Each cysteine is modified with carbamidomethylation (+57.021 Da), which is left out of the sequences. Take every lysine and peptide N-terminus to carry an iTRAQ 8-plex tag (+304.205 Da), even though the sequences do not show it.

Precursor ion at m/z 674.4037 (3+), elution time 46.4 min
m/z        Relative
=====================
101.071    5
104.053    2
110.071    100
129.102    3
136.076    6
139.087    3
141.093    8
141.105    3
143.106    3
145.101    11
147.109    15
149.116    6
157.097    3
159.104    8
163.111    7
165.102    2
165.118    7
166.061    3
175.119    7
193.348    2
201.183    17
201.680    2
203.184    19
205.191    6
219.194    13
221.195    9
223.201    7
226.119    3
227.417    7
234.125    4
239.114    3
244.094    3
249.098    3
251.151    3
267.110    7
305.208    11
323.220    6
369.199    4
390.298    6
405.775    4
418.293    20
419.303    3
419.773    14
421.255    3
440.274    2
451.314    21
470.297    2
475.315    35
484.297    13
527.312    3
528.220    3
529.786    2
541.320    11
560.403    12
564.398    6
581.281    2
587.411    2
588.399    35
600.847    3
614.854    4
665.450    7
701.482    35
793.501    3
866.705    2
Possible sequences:
  IGILHENFQTLK	99%
Mods: only the fixed ones | Elemental formula: C79[13C]14H153N23[15N]2O24 | Theoretical neutral mass: 2020.1931 Da | Explained intensity: 57% | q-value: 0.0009
Peaks accounted for: Imm-Q at 101.07, Imm-H at 110.07, internal-LH at 251.15, a1 at 390.30, b1 at 418.29, b5(2+) at 419.77, internal-GILH at 421.26, y1 at 451.31, b2 at 475.32, b6(2+) at 484.30, internal-HENF at 528.22, b7(2+) at 541.32, a3 at 560.40, y2 at 564.40, b3 at 588.40, b8(2+) at 614.85, y3 at 665.45, b4 at 701.48, y4 at 793.50

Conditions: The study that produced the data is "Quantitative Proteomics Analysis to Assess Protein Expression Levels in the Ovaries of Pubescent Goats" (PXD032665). Organism of origin: Capra hircus. Experimental condition: strain: Anhui white goat; material: ovary; itraq mix: prepubertal and pubertal ovaries. Cleavage enzyme: trypsin. Mass spectrometer used: Q Exactive HF.